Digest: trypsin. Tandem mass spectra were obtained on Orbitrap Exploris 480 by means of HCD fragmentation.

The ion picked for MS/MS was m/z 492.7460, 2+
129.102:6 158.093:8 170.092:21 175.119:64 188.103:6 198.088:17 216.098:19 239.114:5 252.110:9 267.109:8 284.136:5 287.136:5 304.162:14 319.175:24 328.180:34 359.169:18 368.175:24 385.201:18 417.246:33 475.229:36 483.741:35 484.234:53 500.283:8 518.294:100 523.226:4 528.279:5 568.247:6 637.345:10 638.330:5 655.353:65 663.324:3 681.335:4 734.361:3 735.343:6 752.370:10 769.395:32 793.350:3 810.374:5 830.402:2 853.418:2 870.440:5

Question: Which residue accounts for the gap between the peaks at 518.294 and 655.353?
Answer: A residue mass of 137.059, that of histidine (H), matches the observed gap of 137.059.

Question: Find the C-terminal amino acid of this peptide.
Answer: Arginine, i.e. R.

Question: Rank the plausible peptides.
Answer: GGTNHTLER, 99%

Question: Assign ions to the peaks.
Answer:
* 518.294 = y4+
* 655.353 = y5+
* 175.119 = y1+
* 484.234 = precursor-NH3++
* 483.741 = precursor-H2O++
* 328.180 = y5++
* 417.246 = y3+
* 769.395 = y6+
* 319.175 = y5-H2O++
* 216.098 = b3+
* 385.201 = y6++
* 198.088 = b3-H2O+
* 304.162 = y2+
* 637.345 = y5-H2O+
* 752.370 = y6-NH3+
* 252.110 = int. NH
* 158.093 = y1-NH3+
* 500.283 = y4-H2O+
* 188.103 = a3+
* 568.247 = b6+
* 810.374 = b8+
* 287.136 = y2-NH3+
* 239.114 = int. HT
* 638.330 = y5-NH3+
* 870.440 = y7+
* 681.335 = b7+
* 793.350 = b8-NH3+
* 663.324 = b7-H2O+
* 853.418 = y7-NH3+

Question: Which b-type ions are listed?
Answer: b3, b6, b7 and b8.